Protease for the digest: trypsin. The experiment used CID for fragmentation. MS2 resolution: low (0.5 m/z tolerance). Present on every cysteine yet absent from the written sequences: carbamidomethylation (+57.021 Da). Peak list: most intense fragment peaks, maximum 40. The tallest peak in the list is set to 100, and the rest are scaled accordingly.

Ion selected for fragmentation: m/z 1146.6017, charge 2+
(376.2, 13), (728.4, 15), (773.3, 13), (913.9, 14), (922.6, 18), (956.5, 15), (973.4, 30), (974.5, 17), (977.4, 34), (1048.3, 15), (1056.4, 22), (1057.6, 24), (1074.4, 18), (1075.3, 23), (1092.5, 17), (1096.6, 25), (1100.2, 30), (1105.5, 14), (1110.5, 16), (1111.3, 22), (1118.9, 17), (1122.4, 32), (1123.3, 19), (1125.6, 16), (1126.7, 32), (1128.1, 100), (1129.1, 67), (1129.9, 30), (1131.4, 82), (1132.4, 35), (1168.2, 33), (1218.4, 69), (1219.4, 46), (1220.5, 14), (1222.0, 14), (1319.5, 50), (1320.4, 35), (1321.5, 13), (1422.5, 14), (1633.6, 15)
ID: VVLAYLNSLTSPESEELAAASK
Confidence: very likely
Formula: C101H166N24O36
Monoisotopic mass: 2291.1897 Da
Backbone bonds with an ion: 6 of 21
Residues the ladder does not order: V1-L6, S8-L9, P12-A18, A19-K22
Fragment annotation:
1131.4: y11
1218.4: y12
1319.5: y13
1219.4: y12+i
1132.4: y11+i
1320.4: y13+i
973.4: b9
1056.4: b10-H2O
1074.4: b10
974.5: b9+i
956.5: b9-NH3
1633.6: y16
376.2: y4
773.3: b7